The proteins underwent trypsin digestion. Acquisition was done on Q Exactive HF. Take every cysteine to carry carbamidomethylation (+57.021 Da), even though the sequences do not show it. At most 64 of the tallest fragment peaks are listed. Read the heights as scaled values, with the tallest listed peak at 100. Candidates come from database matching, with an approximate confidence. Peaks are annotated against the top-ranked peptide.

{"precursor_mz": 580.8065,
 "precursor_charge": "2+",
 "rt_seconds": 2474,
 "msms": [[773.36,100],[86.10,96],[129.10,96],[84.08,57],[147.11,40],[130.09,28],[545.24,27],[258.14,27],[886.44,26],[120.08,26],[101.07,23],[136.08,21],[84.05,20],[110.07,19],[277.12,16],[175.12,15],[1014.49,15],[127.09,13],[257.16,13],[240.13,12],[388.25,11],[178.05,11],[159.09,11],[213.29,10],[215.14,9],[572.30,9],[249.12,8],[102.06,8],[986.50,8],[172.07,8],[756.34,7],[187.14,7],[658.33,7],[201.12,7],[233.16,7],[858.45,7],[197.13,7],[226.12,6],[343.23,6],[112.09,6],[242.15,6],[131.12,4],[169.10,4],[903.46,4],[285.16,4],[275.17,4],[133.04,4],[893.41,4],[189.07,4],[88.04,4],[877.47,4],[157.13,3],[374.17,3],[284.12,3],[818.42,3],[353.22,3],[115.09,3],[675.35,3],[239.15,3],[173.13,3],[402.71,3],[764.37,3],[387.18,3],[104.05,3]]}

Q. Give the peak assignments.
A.
- y1 +K, 147.11
- y2 +Q, 275.17
- y3 +L, 388.25
- y7, 818.42
- b4, 545.24
- b5 +L, 658.33
- b6 +D, 773.36
- b6(2+), 387.18
- b7 +L, 886.44
- b8 +Q, 1014.49
- y1-H2O, 129.10
- y1-NH3, 130.09
- y2-H2O, 257.16
- y2-NH3, 258.14
- y8-H2O, 986.50
- a7, 858.45
- precursor-NH3(2+), 572.30
- internal LQ, 242.15
- Q-NH3 immonium, 84.05
- K-NH3 immonium, 84.08
- L/I immonium, 86.10
- D immonium, 88.04
- Q immonium, 101.07
- R-NH3 immonium, 112.09
- W immonium, 159.09

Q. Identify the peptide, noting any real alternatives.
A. RWSDLDLQK
Chance of being right: 0.99

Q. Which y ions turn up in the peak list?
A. y1, y2, y3 and y7.

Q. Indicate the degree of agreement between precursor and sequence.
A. The m/z calculates to 580.8066, so the error is -0.1 ppm.

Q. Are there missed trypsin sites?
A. Cleavage was missed after R1, for a total of 1.

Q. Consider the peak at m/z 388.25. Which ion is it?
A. You are looking at y3 at m/z 388.25, which corresponds to the last 3 residues (LQK), charge 1+.